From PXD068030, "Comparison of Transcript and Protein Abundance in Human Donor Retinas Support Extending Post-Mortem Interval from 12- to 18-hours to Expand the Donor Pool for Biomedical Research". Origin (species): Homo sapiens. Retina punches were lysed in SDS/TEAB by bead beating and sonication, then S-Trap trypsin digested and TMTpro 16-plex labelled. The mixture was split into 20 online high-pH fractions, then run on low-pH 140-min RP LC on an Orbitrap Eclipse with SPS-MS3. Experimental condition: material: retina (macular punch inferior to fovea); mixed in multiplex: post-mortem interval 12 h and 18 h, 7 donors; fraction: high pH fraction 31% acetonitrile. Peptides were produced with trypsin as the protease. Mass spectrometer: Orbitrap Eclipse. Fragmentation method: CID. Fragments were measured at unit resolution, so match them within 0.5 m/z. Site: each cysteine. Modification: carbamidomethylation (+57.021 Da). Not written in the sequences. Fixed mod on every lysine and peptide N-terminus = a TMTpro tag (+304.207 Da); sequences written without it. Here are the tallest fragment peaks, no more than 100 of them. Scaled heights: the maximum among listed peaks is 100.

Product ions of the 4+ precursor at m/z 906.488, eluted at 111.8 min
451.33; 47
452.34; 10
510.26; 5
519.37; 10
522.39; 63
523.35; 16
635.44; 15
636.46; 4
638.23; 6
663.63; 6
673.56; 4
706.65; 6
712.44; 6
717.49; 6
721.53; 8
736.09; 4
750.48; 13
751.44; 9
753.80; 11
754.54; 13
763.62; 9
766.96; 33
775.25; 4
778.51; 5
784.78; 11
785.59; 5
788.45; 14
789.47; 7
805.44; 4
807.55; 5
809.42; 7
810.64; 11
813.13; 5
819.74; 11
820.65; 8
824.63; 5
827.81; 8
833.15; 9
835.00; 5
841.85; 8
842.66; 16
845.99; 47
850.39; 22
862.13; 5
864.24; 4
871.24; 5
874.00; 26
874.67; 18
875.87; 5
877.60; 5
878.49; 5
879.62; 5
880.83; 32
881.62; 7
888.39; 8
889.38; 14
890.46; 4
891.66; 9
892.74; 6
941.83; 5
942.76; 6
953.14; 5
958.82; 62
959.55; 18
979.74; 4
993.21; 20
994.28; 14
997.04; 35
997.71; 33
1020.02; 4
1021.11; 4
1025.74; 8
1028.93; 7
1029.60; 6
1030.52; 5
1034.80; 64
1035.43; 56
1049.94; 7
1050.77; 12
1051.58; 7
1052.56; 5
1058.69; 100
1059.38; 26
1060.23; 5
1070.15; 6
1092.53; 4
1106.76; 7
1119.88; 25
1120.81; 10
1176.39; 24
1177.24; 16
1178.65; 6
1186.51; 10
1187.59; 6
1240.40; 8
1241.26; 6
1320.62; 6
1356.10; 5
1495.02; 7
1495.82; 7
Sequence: TLPGDPGSPTDVQLVTQQVIQCAYDIAK
Reliability: 90%
Calculated mass: 3621.9209 Da
Matched intensity: 24%
Backbone bonds with an ion: 13 of 27
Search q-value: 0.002
Ions assigned: y(1) +K at 451.33; y(2) +A at 522.39; y(3) +I at 635.44; y(4) +D at 750.48; b(2) +TL at 519.37; b(4) +PG at 673.56; b(5) +D at 788.45; b(8) +PGS at 1029.60; b(14)²⁺ at 841.85; b(15)²⁺ +V at 891.66; b(18)²⁺ +TQQ at 1070.15; b(19)²⁺ +V at 1119.88; b(20)²⁺ +I at 1176.39; b(14)-H2O²⁺ at 833.15; b(17)-H2O²⁺ at 997.04; y(1) M+1 at 452.34; y(2) M+1 at 523.35; y(3) M+1 at 636.46; b(5) M+1 at 789.47; b(8) M+1 at 1030.52